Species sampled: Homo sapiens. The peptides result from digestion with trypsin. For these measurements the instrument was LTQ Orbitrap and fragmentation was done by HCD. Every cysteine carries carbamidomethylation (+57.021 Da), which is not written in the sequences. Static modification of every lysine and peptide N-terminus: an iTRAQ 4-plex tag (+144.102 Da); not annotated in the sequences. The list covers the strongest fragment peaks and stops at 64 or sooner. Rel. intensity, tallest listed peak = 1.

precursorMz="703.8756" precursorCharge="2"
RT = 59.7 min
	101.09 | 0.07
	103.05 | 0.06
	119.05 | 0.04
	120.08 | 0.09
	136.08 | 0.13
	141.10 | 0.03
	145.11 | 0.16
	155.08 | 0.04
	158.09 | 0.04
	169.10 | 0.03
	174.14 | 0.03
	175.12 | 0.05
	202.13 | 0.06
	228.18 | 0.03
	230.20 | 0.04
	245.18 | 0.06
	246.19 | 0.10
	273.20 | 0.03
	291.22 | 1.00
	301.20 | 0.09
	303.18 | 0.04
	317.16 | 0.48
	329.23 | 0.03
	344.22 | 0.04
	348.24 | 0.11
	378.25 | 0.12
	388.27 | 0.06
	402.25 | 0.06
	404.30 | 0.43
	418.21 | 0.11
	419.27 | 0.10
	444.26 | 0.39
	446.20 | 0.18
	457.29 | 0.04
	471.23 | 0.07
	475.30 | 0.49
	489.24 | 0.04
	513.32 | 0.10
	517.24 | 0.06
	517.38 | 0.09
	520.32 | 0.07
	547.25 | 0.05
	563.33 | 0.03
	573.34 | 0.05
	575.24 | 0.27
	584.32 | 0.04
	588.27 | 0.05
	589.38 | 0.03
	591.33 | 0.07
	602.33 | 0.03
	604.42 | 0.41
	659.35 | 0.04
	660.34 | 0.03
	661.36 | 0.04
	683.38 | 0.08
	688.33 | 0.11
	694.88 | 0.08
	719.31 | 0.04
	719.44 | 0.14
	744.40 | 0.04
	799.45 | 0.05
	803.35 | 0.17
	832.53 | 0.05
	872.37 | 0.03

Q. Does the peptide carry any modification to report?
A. No modifications to list.

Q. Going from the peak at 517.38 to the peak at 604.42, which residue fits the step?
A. The spacing of 87.04 matches serine (S), whose residue mass is 87.03.

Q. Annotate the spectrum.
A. whole tag at 145.11; a1 at 174.14; b1 at 202.13; y1-H2O at 273.20; y1 at 291.22; b2 at 317.16; y2 at 404.30; a3 at 418.21; b3 at 446.20; y3 at 517.38; a4 at 547.25; b4 at 575.24; y4 at 604.42; b5 at 688.33; p-H2O++ at 694.88; y5 at 719.44; b6 at 803.35; y6 at 832.53; b7-H2O at 872.37

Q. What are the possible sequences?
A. GDEELDSLIK
Confidence: 90%

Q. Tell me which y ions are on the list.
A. y1, y2, y3, y4, y5 and y6.

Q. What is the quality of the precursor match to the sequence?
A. A theoretical m/z of 703.8845 puts the error at -12.6 ppm.

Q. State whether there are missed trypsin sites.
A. No.

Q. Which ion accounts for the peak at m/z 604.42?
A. The signal at m/z 604.42 is annotated y4: the last 4 residues (SLIK), charge 1+.